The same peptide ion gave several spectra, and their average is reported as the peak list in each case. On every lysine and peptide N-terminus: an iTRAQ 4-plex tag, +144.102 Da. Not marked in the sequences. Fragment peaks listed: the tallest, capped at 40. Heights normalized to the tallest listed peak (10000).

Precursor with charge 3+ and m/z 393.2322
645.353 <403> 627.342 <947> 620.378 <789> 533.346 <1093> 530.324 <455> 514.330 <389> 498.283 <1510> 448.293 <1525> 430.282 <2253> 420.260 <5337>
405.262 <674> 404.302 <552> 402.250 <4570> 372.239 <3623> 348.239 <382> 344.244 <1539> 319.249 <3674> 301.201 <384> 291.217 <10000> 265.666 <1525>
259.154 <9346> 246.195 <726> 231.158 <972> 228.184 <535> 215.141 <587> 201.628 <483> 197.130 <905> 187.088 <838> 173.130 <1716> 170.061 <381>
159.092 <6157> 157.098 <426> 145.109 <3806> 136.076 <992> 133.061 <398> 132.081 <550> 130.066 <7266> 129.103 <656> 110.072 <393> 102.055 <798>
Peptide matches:
1) NIWSLEK, 0.99
Mods: only the fixed ones; Molecular formula: C49[13C]6H88N12[15N]2O14
Peak identities: {"y1": 291.217, "b1": 259.154, "imm W": 159.092, "y2": 420.260, "y2-H2O": 402.250, "whole tag": 145.109, "b2": 372.239, "a2": 344.244, "y3": 533.346, "a1": 231.158, "b4-H2O": 627.342, "imm E": 102.055, "y4": 620.378, "y2-H2O++": 201.628, "a3": 530.324, "b4": 645.353}

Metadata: Organism(s): Plasmodium falciparum. Fragment ions were generated by HCD.